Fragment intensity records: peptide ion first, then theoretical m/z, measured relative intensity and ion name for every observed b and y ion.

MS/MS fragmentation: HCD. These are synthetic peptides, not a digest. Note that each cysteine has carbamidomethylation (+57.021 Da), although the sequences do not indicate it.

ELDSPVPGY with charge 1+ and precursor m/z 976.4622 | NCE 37
182.081 / 514 "y1"
239.103 / 1359 "y2"
243.134 / 1139 "b2"
336.155 / 9999 "y3"
358.161 / 1072 "b3"
435.224 / 181 "y4"
445.193 / 893 "b4"
532.277 / 81 "y5"
542.246 / 1167 "b5"
641.314 / 138 "b6"

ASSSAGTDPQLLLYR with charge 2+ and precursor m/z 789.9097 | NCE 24
159.076 / 598 "b2"
175.119 / 893 "y1"
246.108 / 325 "b3"
333.140 / 806 "b4"
338.182 / 2546 "y2"
404.178 / 2001 "b5"
451.266 / 3801 "y3"
451.777 / 386 "y7++"
461.199 / 472 "b6"
509.290 / 72 "y8++"
559.814 / 43 "y9++"
562.247 / 525 "b7"
564.350 / 1994 "y4"
588.325 / 303 "y10++"
623.843 / 833 "y11++"
667.359 / 980 "y12++"
677.274 / 2438 "b8"
677.434 / 810 "y5"
710.875 / 1183 "y13++"
754.391 / 261 "y14++"
774.326 / 35 "b9"
805.493 / 212 "y6"
902.385 / 250 "b10"
902.546 / 9999 "y7"
1015.469 / 592 "b11"
1017.573 / 3994 "y8"
1118.620 / 2355 "y9"
1128.553 / 720 "b12"
1175.642 / 8451 "y10"
1241.637 / 429 "b13"
1246.679 / 2060 "y11"
1333.711 / 609 "y12"
1404.701 / 139 "b14"
1420.743 / 177 "y13"

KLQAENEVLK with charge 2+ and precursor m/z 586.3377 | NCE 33
147.113 / 6592 "y1"
242.186 / 3169 "b2"
260.197 / 5432 "y2"
359.265 / 1454 "y3"
370.245 / 1580 "b3"
407.209 / 1496 "b7++"
441.282 / 906 "b4"
456.743 / 1881 "b8++"
488.308 / 864 "y4"
570.325 / 1273 "b5"
602.351 / 1370 "y5"
684.367 / 1486 "b6"
731.393 / 2271 "y6"
802.430 / 6681 "y7"
813.410 / 7702 "b7"
912.479 / 8416 "b8"
930.489 / 9999 "y8"
1025.563 / 2571 "b9"
1043.573 / 8371 "y9"

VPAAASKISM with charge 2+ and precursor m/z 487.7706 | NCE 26
150.058 / 630 "y1"
197.128 / 944 "b2"
237.090 / 1019 "y2"
268.166 / 544 "b3"
339.203 / 1171 "b4"
389.710 / 151 "y8++"
410.240 / 182 "b5"
413.245 / 192 "b9++"
438.236 / 9999 "y9++"
565.301 / 481 "y5"
625.367 / 173 "b7"
636.339 / 676 "y6"
707.376 / 1343 "y7"
738.451 / 525 "b8"
778.413 / 2102 "y8"
825.483 / 182 "b9"
875.466 / 657 "y9"

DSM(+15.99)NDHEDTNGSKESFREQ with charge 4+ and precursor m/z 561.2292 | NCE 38
147.076 / 2531 "y1"
203.066 / 1164 "b2"
350.102 / 310 "b3"
432.220 / 1188 "y3"
462.233 / 1638 "y7++"
505.749 / 620 "y8++"
534.259 / 1693 "y9++"
555.248 / 2030 "y14+++"
579.289 / 2180 "y4"
588.199 / 309 "b10++"
591.281 / 1193 "y10++"
593.591 / 672 "y15+++"
631.605 / 1302 "y16+++"
641.805 / 1987 "y11++"
666.321 / 8388 "y5"
680.617 / 752 "y17+++"
699.318 / 1468 "y12++"
763.840 / 1615 "y13++"
795.363 / 9999 "y6"
832.369 / 939 "y14++"
889.882 / 413 "y15++"
923.458 / 1666 "y7"
1010.490 / 670 "y8"
1067.512 / 933 "y9"
1181.555 / 314 "y10"

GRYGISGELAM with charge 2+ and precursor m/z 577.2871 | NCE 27
150.058 / 5517 "y1"
214.130 / 186 "b2"
221.095 / 5683 "y2"
334.180 / 659 "y3"
410.701 / 1659 "b8++"
467.243 / 2739 "b9++"
502.762 / 1758 "b10++"
547.299 / 1273 "b5"
607.276 / 197 "y6"
634.331 / 813 "b6"
691.352 / 525 "b7"
820.395 / 9999 "b8"
933.479 / 9809 "b9"
1004.516 / 7084 "b10"

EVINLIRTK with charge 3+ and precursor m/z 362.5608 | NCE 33
147.113 / 572 "y1"
202.634 / 160 "y3++"
229.118 / 287 "b2"
248.160 / 713 "y2"
259.176 / 676 "y4++"
315.719 / 1894 "y5++"
372.740 / 1833 "y6++"
404.262 / 3466 "y3"
429.282 / 843 "y7++"
478.816 / 50 "y8++"
517.346 / 9999 "y4"
569.329 / 61 "b5"
630.430 / 6586 "y5"
744.473 / 7919 "y6"
857.557 / 152 "y7"

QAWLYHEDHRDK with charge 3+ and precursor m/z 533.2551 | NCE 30
147.113 / 1023 "y1"
200.103 / 787 "b2"
262.140 / 262 "y2"
278.154 / 1946 "y4++"
335.667 / 291 "y5++"
386.182 / 158 "b3"
400.188 / 700 "y6++"
418.241 / 710 "y3"
468.718 / 6093 "y7++"
550.249 / 9999 "y8++"
555.300 / 5820 "y4"
606.791 / 8168 "y9++"
670.327 / 2060 "y5"
699.831 / 5903 "y10++"
726.326 / 1004 "b11++"
735.350 / 1629 "y11++"
799.369 / 3169 "y6"
936.428 / 1495 "y7"
1099.492 / 490 "y8"

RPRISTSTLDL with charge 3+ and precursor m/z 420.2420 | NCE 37
132.102 / 9999 "y1"
205.635 / 538 "b3++"
247.129 / 2223 "y2"
254.161 / 787 "b2"
356.217 / 572 "b6++"
399.733 / 2491 "b7++"
450.257 / 6044 "b8++"
506.799 / 1304 "b9++"
564.312 / 5585 "b10++"
899.506 / 825 "b8"

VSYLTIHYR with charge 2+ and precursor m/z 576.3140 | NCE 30
175.119 / 2169 "y1"
187.108 / 1255 "b2"
338.182 / 1783 "y2"
345.190 / 801 "y5++"
350.171 / 1634 "b3"
401.732 / 1285 "y6++"
463.255 / 312 "b4"
475.241 / 4087 "y3"
483.264 / 2973 "y7++"
526.780 / 4050 "y8++"
588.325 / 3737 "y4"
689.373 / 9999 "y5"
802.457 / 5146 "y6"
965.520 / 3349 "y7"
1052.552 / 2822 "y8"

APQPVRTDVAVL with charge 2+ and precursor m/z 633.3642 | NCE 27
132.102 / 838 "y1"
169.097 / 769 "b2"
231.170 / 2544 "y2"
297.156 / 969 "b3"
302.207 / 200 "y3"
433.230 / 684 "b8++"
482.764 / 3056 "b9++"
485.290 / 80 "y9++"
493.277 / 133 "b5"
518.283 / 9521 "b10++"
549.319 / 108 "y10++"
567.817 / 4699 "b11++"
597.846 / 1531 "y11++"
649.378 / 179 "b6"
750.426 / 101 "b7"
773.452 / 232 "y7"
865.453 / 695 "b8"
872.520 / 148 "y8"
964.521 / 2082 "b9"
969.573 / 7206 "y9"
1035.558 / 9999 "b10"
1097.631 / 1222 "y10"
1134.627 / 1717 "b11"